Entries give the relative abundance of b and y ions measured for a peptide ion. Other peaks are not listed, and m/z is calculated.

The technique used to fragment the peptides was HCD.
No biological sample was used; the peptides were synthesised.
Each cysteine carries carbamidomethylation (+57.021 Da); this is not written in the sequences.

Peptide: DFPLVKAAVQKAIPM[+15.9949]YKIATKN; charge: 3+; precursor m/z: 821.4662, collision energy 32
133.061  0.55 "y1"
261.156  0.36 "y2"
263.103  0.37 "b2"
360.155  0.64 "b3"
362.203  0.18 "y3"
433.241  0.15 "y4"
473.239  0.40 "b4"
541.289  0.69 "y9(2+)"
572.308  0.23 "b5"
634.872  0.61 "b12(2+)"
691.414  0.17 "b13(2+)"
771.440  0.15 "b7"
837.483  0.16 "y7"
842.477  0.14 "b8"
881.998  0.25 "y16(2+)"
941.545  0.15 "b9"
946.045  0.20 "y17(2+)"
1069.604  0.18 "b10"
1081.571  1.00 "y9"
1100.648  0.30 "y20(2+)"

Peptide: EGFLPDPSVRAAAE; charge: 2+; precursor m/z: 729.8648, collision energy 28
148.060  0.04 "y1"
187.071  0.17 "b2"
219.098  0.04 "y2"
290.135  0.01 "y3"
334.140  0.98 "b3"
361.172  0.01 "y4"
400.717  0.11 "y8(2+)"
447.224  0.12 "b4"
458.230  0.01 "y9(2+)"
506.757  0.40 "y10(2+)"
517.273  0.04 "y5"
544.277  0.01 "b5"
563.299  0.17 "y11(2+)"
585.301  0.01 "b11(2+)"
616.341  0.01 "y6"
620.820  0.01 "b12(2+)"
636.833  0.01 "y12(2+)"
656.338  0.01 "b13(2+)"
659.304  0.01 "b6"
703.373  0.01 "y7"
800.426  0.65 "y8"
843.388  0.01 "b8"
915.453  0.06 "y9"
942.457  0.01 "b9"
1012.506  1.00 "y10"
1098.558  0.01 "b10"
1125.590  0.04 "y11"
1240.632  0.01 "b12"
1272.658  0.01 "y12"
1311.669  0.01 "b13"

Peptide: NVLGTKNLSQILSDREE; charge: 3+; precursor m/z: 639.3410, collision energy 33
148.060  0.05 "y1"
214.119  0.77 "b2"
277.103  0.01 "y2"
318.135  0.01 "y5(2+)"
327.203  0.20 "b3"
364.208  0.01 "b7(2+)"
374.677  0.04 "y6(2+)"
384.224  0.02 "b4"
420.751  0.01 "b8(2+)"
431.219  0.01 "y7(2+)"
433.204  0.22 "y3"
464.267  0.02 "b9(2+)"
485.272  0.02 "b5"
528.296  0.04 "b10(2+)"
548.231  0.16 "y4"
584.838  0.02 "b11(2+)"
613.367  0.02 "b6"
635.263  1.00 "y5"
716.376  0.09 "y12(2+)"
727.410  0.04 "b7"
748.347  0.95 "y6"
766.899  0.05 "y13(2+)"
795.410  0.19 "y14(2+)"
820.460  0.01 "b15(2+)"
840.494  0.05 "b8"
851.952  0.49 "y15(2+)"
861.431  0.36 "y7"
901.486  0.01 "y16(2+)"
927.526  0.05 "b9"
989.490  0.14 "y8"
1055.584  0.10 "b10"
1076.522  0.22 "y9"
1168.668  0.02 "b11"
1189.606  0.09 "y10"
1303.649  0.14 "y11"
1431.744  0.01 "y12"